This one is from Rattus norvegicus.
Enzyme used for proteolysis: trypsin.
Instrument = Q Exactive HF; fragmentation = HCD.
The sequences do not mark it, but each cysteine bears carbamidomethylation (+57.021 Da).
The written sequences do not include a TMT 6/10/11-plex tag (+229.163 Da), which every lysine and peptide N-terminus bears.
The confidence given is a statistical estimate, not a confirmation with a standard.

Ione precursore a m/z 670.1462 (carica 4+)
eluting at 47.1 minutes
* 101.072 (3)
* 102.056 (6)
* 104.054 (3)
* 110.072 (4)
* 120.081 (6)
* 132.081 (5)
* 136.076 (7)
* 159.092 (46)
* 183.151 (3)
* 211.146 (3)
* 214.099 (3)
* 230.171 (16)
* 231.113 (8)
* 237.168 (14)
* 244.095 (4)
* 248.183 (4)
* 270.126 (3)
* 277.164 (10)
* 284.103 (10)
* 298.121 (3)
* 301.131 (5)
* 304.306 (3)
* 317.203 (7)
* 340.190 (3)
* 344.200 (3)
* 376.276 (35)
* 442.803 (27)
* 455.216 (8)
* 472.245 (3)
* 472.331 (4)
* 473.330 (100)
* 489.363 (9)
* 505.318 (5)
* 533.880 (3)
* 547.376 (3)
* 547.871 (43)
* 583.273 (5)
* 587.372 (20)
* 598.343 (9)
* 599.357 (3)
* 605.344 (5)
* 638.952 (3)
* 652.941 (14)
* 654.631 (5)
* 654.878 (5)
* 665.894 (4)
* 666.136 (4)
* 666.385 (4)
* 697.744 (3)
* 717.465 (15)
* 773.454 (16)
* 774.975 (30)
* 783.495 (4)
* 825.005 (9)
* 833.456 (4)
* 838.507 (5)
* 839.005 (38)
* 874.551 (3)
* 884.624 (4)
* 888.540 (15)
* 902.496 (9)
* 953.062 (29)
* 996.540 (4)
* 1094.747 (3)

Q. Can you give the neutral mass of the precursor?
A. Taking the proton mass 1.00728 off the m/z and then multiplying by 4 gives 2676.556 Da.

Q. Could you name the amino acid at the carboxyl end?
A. Lysine [K].

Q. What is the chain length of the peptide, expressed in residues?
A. A total of 17 residues.

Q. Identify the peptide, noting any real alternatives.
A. SPLKPLPLEDQVEWNPK
Posterior probability: 99%
Next best: none

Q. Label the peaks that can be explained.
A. [(101.072, "imm. Q"), (102.056, "imm. E"), (159.092, "imm. W"), (183.151, "int PL-CO"), (211.146, "int PL"), (230.171, "intact tag"), (237.168, "y2++"), (244.095, "int DQ"), (301.131, "int WN"), (317.203, "b1"), (340.190, "int PLE"), (376.276, "y1"), (442.803, "b4++"), (455.216, "int PLED"), (473.330, "y2"), (547.871, "b6++"), (583.273, "int PLEDQ"), (587.372, "y3"), (652.941, "b8++"), (665.894, "prec-NH3++++"), (717.465, "b9++"), (773.454, "y4"), (774.975, "b10++"), (839.005, "b11++"), (888.540, "b12++"), (902.496, "y5"), (953.062, "b13++")]

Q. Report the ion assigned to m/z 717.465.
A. m/z 717.465 is b9++: the first 9 residues (SPLKPLPLE), charge 2+.

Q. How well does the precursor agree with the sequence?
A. The expected m/z is 670.1438, making the error +3.6 ppm.